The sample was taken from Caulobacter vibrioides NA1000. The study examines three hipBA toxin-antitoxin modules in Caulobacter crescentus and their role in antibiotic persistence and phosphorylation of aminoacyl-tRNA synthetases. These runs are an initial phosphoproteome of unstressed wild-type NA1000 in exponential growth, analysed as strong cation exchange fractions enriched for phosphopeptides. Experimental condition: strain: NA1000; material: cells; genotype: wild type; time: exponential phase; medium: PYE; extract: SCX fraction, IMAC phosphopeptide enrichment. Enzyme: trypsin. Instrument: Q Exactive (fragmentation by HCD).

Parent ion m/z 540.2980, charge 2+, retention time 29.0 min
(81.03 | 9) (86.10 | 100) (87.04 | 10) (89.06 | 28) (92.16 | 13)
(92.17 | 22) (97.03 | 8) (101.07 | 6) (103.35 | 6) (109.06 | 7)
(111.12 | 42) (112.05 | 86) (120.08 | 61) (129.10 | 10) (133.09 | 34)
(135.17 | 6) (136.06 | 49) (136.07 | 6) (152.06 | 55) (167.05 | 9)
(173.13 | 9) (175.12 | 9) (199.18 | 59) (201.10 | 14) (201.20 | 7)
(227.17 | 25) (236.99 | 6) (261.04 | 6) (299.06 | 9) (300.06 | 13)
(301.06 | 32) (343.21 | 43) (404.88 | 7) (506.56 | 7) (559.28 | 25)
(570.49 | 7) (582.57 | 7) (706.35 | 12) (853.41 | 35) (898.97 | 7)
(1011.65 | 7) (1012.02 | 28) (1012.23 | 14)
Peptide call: LLFFTDPAR
Confidence: 0.99
Not ruled out: nothing close
Molecular formula: C52H78N12O13 | Calculated monoisotopic mass: 1078.5811 Da | Error: +0.3 ppm | Bond coverage: 5 of 8 | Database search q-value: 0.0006 | Protein: Thiamine monophosphate synthase TenI (CCNA_03862, A0A0H3CDD5) | Residues: 30-38 | Organism: Caulobacter vibrioides | Precursor neutral mass: 1078.581 Da | Residues the ladder does not order: T5-D6, P7-A8
Annotated peaks: imm. L/I 86.10 | imm. F 120.08 | y1 175.12 | a2 199.18 | b2 227.17 | y3 343.21 | y5 559.28 | y6 706.35 | y7 853.41